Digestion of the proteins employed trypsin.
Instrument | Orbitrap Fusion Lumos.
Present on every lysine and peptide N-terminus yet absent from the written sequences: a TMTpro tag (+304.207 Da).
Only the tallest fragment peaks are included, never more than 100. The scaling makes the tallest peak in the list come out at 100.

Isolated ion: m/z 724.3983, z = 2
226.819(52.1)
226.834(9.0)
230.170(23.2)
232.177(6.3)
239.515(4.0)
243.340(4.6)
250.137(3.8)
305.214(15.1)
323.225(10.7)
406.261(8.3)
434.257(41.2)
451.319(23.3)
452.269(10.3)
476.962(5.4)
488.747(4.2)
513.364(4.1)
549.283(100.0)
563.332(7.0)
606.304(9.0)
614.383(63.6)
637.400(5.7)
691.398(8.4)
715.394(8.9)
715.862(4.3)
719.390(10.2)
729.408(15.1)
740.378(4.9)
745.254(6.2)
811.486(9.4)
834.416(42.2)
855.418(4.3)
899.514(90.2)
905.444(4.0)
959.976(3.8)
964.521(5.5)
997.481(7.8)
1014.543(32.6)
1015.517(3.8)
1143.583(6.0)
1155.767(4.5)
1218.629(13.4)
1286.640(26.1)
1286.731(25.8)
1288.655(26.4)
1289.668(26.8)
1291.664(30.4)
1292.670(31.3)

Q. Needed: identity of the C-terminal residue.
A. K, that is, lysine.

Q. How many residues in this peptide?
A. Length: 7 residues.

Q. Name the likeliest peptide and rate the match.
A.
1. EN[+0.9840]GIDYK - 99%

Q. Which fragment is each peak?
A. y1 = 451.319, y2 = 614.383, y3 = 729.408, y5 = 899.514, y6 = 1014.543, b1 = 434.257, b2 = 549.283, b3 = 606.304, b4 = 719.390, b5 = 834.416, b6 = 997.481, a1 = 406.261, a4 = 691.398, p-H2O^2 = 715.394, cleaved tag = 305.214